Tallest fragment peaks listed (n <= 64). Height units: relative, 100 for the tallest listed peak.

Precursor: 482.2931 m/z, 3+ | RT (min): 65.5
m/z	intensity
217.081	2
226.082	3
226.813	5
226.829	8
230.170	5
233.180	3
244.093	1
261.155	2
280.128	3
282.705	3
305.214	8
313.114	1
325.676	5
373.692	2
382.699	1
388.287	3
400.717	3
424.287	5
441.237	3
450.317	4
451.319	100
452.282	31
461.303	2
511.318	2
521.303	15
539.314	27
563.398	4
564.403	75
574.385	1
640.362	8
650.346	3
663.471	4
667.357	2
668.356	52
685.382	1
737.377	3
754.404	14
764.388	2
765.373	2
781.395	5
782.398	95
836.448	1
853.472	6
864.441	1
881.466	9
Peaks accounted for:
mz,ion
451.319,y(1)
564.403,y(2)
282.705,y(2)^2
663.471,y(3)
452.282,b(1)
539.314,b(2)
668.356,b(3)
782.398,b(4)
881.466,b(5)
521.303,b(2)-H2O
650.346,b(3)-H2O
764.388,b(4)-H2O
765.373,b(4)-NH3
864.441,b(5)-NH3
424.287,a(1)
511.318,a(2)
640.362,a(3)
754.404,a(4)
853.472,a(5)
217.081,int SE
226.082,int EN-H2O
244.093,int EN
305.214,tag ion
Sequences that fit:
* (+304.21)-FSENVLK(+304.21): secure, 99%
Calculated monoisotopic mass: 1443.8583 Da | Mass error: -0.5 ppm | Intensity explained: 88% | Bond coverage: 6 of 6 | Protein's organism: Bdellovibrio bacteriovorus

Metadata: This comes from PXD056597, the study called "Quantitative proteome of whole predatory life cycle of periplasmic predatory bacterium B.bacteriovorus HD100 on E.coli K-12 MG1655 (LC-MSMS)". This sample is of Bdellovibrio bacteriovorus HD100 origin. Recorded for this sample: strain: HD100 and K-12 MG1655; material: cell pellet; genotype: wild type; medium: Ca/HEPES buffer. The proteins had been digested by trypsin. Measured on Orbitrap Fusion Lumos.